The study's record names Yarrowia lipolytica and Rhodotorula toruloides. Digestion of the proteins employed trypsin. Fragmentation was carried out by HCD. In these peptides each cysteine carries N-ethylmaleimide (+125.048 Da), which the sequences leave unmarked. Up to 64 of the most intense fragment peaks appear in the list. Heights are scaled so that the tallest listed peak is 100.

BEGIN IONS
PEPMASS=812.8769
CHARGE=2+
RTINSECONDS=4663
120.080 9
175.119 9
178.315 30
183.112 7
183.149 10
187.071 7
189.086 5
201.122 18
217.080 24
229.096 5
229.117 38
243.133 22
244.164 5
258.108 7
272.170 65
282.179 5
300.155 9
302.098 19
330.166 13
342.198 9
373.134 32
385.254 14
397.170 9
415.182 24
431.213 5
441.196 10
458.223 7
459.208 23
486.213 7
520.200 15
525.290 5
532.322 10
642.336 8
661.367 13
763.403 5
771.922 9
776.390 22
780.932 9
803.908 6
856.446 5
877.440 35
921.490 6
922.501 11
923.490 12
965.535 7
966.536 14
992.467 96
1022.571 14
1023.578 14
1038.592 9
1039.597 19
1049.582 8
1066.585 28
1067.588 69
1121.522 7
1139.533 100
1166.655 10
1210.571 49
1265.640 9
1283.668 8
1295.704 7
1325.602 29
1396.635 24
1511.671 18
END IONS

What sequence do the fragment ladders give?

A precursor at m/z 812.8769 with charge 2+ means a neutral mass of 1623.739 Da.

y ions, from the C-terminus, starting at water plus a proton (19.018):
y1 175.119: +156.101 = R
y2 272.170: +97.051 = P
y3 385.254: +113.084 = L/I
y4 532.322: +147.068 = F
y5 661.367: +129.045 = E
y6 776.390: +115.023 = D
y7 877.440: +101.050 = T
y8 992.467: +115.027 = D
y9 1139.533: +147.066 = F
y10 1210.571: +71.038 = A
y11 1325.602: +115.031 = D
y12 1396.635: +71.033 = A
y13 1511.671: +115.036 = D
Delta (MH+ - last y): 113.08 = L/I

b series, N-terminal residue first, counted from a proton (1.007):
b2 229.117: +228.110 = perhaps D + L/I, or E + V, or M + P (order unknown)
b3 300.155: +71.038 = A
b4 415.182: +115.027 = D

The peptide matched here is IDADAFDTDEFIPR; its mass is calculated as 1623.742 Da. Telling L from I takes more than these masses.

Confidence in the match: almost certain
Assignments:
175.119  y1
272.170  y2
385.254  y3
532.322  y4
661.367  y5
776.390  y6
877.440  y7
992.467  y8
1139.533  y9
1210.571  y10
1325.602  y11
1396.635  y12
1511.671  y13
229.117  b2
300.155  b3
415.182  b4
1121.522  y9-H2O
397.170  b4-H2O
201.122  a2
187.071  internal DA
189.086  internal DT-CO
217.080  internal DT
258.108  internal ADA
302.098  internal DAD
373.134  internal DADA
120.080  immonium F